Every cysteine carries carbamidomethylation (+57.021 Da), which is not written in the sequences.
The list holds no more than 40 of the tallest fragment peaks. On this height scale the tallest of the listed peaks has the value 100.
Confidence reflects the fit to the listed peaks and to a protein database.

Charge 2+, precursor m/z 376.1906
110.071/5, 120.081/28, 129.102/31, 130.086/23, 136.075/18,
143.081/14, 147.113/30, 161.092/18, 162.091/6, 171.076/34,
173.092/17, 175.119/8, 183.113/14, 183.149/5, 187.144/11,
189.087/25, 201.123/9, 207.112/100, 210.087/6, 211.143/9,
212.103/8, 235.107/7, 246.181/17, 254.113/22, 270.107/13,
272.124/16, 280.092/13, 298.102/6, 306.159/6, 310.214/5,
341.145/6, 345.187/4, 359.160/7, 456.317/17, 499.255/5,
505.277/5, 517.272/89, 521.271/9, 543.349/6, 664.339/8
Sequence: SFSRTPG, 0.85
Modifications: none | Molecular formula: C32H50N10O11 | Calculated monoisotopic mass: 750.3661 Da | Matched intensity: 38% | Backbone bonds with an ion: 3 of 6 | Observed mass: 750.367 Da | Peptide ends: one end was not made by the enzyme | Residues whose order the peaks leave open: S3-T5, P6-G7
Labelled peaks: 173.09 y2+ +PG; 517.27 y5+ +SRT; 664.34 y6+ +F; 235.11 b2+ +SF; 499.26 y5-H2O+; 207.11 a2+; 345.19 SRT internal; 120.08 imm. F

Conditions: The sample was obtained from Mus musculus. Sample conditions: strain: C57BL/6; material: testis lysate; treatment: control mouse IgG immunoprecipitation; extract: co-immunoprecipitation on Protein G beads. Cleaved with trypsin. Spectra were acquired by HCD fragmentation; the instrument was Q Exactive HF.